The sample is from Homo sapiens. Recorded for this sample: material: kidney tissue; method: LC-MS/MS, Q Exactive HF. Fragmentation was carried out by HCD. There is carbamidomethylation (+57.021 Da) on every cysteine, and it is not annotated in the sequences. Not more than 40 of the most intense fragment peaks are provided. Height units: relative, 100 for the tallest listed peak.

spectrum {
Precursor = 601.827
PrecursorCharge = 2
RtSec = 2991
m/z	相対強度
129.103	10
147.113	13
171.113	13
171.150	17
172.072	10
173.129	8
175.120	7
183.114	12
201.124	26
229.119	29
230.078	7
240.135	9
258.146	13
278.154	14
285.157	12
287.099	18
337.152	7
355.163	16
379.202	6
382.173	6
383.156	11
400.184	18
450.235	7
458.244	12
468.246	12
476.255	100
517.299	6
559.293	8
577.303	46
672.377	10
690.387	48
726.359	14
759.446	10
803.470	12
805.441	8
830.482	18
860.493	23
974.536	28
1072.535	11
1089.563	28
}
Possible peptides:
- IDNGLLTPTMK [99%]
Modified residues: none; Intensity explained: 76%; Bond coverage: 10 of 10; Protein match: Long-chain-fatty-acid--CoA ligase 1 (ACSL1, P33121); Protein positions: 665-675; Protein's organism: Homo sapiens; Observed mass: 1201.639 Da; Stretches of unproven order: none
Fragment matches: 476.26 [y4], 690.39 [y6], 577.30 [y5], 229.12 [b2], 1089.56 [y10], 974.54 [y9], 201.12 [a2], 860.49 [y8], 400.18 [b4], 287.10 [DNG internal], 278.15 [y2], 147.11 [y1], 171.11 [GL internal], 803.47 [y7], 285.16 [NGL internal], 458.24 [y4-H2O], 1072.54 [y10-NH3], 383.16 [b4-NH3], 172.07 [NG internal], 672.38 [y6-H2O], 129.10 [y1-H2O], 559.29 [y5-H2O], 230.08 [DN internal], 379.20 [y3], 382.17 [b4-H2O]